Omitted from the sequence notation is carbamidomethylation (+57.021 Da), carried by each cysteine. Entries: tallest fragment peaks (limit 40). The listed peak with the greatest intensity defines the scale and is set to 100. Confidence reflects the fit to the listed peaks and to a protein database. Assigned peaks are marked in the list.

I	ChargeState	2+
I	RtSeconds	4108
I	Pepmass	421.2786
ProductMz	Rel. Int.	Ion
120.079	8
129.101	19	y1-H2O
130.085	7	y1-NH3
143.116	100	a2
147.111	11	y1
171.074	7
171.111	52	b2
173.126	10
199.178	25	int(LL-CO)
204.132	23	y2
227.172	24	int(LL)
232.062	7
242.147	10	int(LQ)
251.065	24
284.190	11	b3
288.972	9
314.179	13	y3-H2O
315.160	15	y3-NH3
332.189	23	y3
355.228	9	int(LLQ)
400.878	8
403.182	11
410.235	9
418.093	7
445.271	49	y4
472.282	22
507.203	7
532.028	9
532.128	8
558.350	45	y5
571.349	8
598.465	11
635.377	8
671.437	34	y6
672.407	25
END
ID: AVLLLQGK
Match confidence: 50%
Other contenders: AVIILQGK, probability 25%; AVILLQGK, probability 25%
Precursor neutral mass: 840.543 Da

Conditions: The sample: organism: Nicotiana benthamiana. Enzyme used for proteolysis: trypsin. For these measurements the instrument was Orbitrap Exploris 480 and fragmentation was done by HCD.